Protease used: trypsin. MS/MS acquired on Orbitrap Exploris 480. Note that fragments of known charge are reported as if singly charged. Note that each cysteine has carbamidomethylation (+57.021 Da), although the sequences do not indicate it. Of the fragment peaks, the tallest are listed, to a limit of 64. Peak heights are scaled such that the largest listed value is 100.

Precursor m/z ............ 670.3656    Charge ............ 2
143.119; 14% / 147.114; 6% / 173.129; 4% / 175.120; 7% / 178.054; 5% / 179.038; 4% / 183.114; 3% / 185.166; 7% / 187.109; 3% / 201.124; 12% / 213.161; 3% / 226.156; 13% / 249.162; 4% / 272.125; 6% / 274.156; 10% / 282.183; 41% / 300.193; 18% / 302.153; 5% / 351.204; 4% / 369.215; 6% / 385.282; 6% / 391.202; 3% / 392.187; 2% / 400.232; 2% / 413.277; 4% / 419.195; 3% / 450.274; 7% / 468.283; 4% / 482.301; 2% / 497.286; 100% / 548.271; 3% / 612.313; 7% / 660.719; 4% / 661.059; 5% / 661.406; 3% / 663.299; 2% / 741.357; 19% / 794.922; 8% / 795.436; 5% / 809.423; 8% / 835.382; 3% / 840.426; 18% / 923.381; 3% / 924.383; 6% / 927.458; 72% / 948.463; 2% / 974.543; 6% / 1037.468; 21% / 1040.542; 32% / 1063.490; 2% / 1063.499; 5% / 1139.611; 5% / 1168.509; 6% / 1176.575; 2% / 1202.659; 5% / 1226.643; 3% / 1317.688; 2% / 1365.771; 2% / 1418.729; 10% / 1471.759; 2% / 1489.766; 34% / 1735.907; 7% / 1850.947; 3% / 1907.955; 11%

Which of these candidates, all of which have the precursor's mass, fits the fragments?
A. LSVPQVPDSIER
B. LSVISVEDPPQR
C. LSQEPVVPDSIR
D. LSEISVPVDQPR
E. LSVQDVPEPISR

Best fit: B
Looking at matched b and y ions, we get 6 for A, 13 for B, 4 for C, 5 for D and 6 for E.

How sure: firm, 99%
Fragment annotation: y1 = 175.120; y3 = 400.232; y4 = 497.286; y5 = 612.313; y6 = 741.357; y7 = 840.426; y8 = 927.458; y9 = 1040.542; y10 = 1139.611; y11 = 1226.643; b2 = 201.124; b3 = 300.193; b4 = 413.277; b2-18 = 183.114; b3-18 = 282.183; b5-18 = 482.301; a2 = 173.129; a4 = 385.282; int(VI-28) = 185.166; int(SV) = 187.109; int(VI) = 213.161